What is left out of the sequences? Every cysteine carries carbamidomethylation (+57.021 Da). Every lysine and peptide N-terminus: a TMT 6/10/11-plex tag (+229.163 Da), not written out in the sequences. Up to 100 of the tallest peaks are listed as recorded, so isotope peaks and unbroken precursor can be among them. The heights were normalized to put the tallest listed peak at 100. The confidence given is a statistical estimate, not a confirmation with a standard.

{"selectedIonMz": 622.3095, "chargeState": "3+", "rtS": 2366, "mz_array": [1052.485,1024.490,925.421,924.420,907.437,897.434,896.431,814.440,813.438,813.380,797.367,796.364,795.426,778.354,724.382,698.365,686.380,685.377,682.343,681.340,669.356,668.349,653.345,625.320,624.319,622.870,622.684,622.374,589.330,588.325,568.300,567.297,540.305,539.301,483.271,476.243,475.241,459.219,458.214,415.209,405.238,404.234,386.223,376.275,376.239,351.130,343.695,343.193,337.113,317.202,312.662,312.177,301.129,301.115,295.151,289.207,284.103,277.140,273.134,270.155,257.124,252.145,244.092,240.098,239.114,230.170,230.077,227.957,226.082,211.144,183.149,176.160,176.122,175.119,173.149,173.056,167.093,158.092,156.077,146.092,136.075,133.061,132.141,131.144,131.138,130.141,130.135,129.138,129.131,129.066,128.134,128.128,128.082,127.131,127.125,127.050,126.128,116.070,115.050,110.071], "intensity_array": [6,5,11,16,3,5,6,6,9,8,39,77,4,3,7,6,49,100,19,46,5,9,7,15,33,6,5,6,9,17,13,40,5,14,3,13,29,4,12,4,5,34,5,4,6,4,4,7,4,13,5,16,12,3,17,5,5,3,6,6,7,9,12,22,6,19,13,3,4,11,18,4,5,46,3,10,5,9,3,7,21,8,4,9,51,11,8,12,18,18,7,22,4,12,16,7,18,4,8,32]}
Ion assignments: 175.119 = y1; 312.177 = y2; 475.241 = y3; 588.325 = y4; 685.377 = y5; 343.193 = y5^2; 813.438 = y6; 317.202 = b1; 404.234 = b2; 567.297 = b3; 624.319 = b4; 681.340 = b5; 796.364 = b6; 924.420 = b7; 1052.485 = b8; 158.092 = y1-NH3; 295.151 = y2-NH3; 458.214 = y3-NH3; 668.349 = y5-NH3; 386.223 = b2-H2O; 778.354 = b6-H2O; 289.207 = a1; 376.239 = a2; 539.301 = a3; 653.345 = a5; 896.431 = a7; 1024.490 = a8; 115.050 = int(GG); 173.056 = int(GD); 183.149 = int(PI-CO); 211.144 = int(PI); 230.077 = int(GGD); 244.092 = int(DQ); 257.124 = int(QQ); 273.134 = int(YH-CO); 301.115 = int(GDQ); 301.129 = int(YH); 110.071 = immonium H; 136.075 = immonium Y; 230.170 = whole tag; 126.128 = reporter ion; 127.125 = reporter ion; 127.131 = reporter ion; 128.128 = reporter ion; 128.134 = reporter ion; 129.131 = reporter ion; 129.138 = reporter ion; 130.135 = reporter ion; 130.141 = reporter ion; 131.138 = reporter ion; 131.144 = reporter ion; 132.141 = reporter ion isotope; 176.122 = y1 isotope; 343.695 = y5^2 isotope; 405.238 = b2 isotope; 459.219 = y3-NH3 isotope; 476.243 = y3 isotope; 540.305 = a3 isotope; 568.300 = b3 isotope; 589.330 = y4 isotope; 625.320 = b4 isotope; 669.356 = y5-NH3 isotope; 682.343 = b5 isotope; 686.380 = y5 isotope; 797.367 = b6 isotope; 814.440 = y6 isotope; 897.434 = a7 isotope; 925.421 = b7 isotope
Candidates, best first:
1) SSYGGDQQQPIYHR [0.99]
Molecular formula: C78[13C]4H122N23[15N]O26; Mass error: +0.0 ppm; Bond coverage: 13 of 13; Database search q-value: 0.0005; Neutral mass: 1863.907 Da; Termini: one end was not made by the enzyme; Order taken from the database: none

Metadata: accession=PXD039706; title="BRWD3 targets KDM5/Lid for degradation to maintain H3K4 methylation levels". This sample is of Drosophila melanogaster origin. 18-24 h embryos lysed in NP40 buffer; anti-HA magnetic bead IP; methanol/chloroform precipitation, trypsin digestion, TMT10plex labelling, pooled; MudPIT (C18/SCX) nanoLC-MS/MS with data-dependent HCD on Orbitrap. Conditions of this sample: material: embryos; time: 18-24 h after egg laying; extract: anti-HA immunoprecipitation; mixed conditions: BRWD3-HA IP and Oregon-R control IP, 3 replicates each. The enzyme used for digestion was trypsin. Run on Orbitrap Fusion, fragmented with HCD.